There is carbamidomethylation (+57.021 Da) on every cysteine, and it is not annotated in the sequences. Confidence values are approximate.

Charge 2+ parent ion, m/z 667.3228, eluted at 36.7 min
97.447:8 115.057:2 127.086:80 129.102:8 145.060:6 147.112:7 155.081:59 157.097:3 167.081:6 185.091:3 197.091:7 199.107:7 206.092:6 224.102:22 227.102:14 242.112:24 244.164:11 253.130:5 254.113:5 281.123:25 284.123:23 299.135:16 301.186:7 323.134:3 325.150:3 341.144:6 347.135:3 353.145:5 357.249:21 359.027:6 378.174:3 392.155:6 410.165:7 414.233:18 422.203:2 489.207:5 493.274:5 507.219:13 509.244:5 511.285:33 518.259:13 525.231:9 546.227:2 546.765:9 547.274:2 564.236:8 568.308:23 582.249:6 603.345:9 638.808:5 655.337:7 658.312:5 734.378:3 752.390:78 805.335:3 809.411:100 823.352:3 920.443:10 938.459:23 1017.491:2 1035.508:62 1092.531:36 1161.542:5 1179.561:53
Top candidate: GPSTPKSPGASNFS (prob. 99%)
Precursor mass error: +0.0 ppm
Share of listed intensity explained: 64%
Bonds covered: 7 of 13
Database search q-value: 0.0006
Source protein: Ubiquitin carboxyl-terminal hydrolase 15 (Usp15, Q8R5H1)
Location: 223-236
Species: Mus musculus
Observed mass: 1332.631 Da
Order not fixed by the main ion series: T4-K6, A10-S14
Fragment matches: [(525.231, "y5"), (582.249, "y6"), (1092.531, "y11"), (546.765, "y11++"), (1179.561, "y12"), (638.808, "y13++"), (155.081, "b2"), (242.112, "b3"), (568.308, "b6"), (655.337, "b7"), (752.390, "b8"), (809.411, "b9"), (507.219, "y5-H2O"), (564.236, "y6-H2O"), (1161.542, "y12-H2O"), (224.102, "b3-H2O"), (325.150, "b4-H2O"), (422.203, "b5-H2O"), (734.378, "b8-H2O"), (127.086, "a2"), (658.312, "p-H2O++"), (157.097, "internal PS-CO"), (167.081, "internal PS-H2O"), (185.091, "internal PS"), (199.107, "internal TP"), (414.233, "internal STPK"), (511.285, "internal PSTPK")]

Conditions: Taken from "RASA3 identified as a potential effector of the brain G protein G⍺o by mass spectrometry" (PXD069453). The sample derives from Mus musculus. Sample conditions: material: whole brain lysate immunoprecipitate; treatment: anti-Gαo IP, GDP; dose: 100 µM nucleotide; extract: gel plug in-gel tryptic digest. The protease used was trypsin. Fragmentation was carried out by HCD, with Q Exactive Plus as the instrument.